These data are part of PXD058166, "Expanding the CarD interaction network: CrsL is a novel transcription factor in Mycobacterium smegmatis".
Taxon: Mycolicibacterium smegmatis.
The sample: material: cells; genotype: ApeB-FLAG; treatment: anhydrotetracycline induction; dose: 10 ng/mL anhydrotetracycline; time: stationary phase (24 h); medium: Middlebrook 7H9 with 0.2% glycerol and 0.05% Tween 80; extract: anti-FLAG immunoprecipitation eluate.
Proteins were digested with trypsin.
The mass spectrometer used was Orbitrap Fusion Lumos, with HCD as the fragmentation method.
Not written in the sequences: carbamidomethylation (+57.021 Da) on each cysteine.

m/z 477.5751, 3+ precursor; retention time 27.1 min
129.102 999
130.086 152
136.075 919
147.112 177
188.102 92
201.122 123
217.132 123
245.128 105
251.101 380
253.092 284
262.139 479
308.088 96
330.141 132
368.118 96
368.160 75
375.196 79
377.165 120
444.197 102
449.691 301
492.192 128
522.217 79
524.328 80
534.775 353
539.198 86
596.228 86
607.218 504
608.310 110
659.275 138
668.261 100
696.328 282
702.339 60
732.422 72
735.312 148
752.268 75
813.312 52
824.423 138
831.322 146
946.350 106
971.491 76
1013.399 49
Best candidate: NTFPFKGYTGGGGK
Confidence in the match: almost certain
Molecular formula: C66H95N17O19; Precursor error: +3.1 ppm; Matched intensity: 44%; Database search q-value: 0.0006; Order not fixed by the main ion series: N1-T2, G7-T9
Peak labels:
y1 +K: 147.112
y5: 375.196
y5++: 188.102
y8 +GYT: 696.328
y9 +K: 824.423
y10 +F: 971.491
y11++ +P: 534.775
y12++ +F: 608.310
y1-H2O: 129.102
y1-NH3: 130.086
Y immonium: 136.075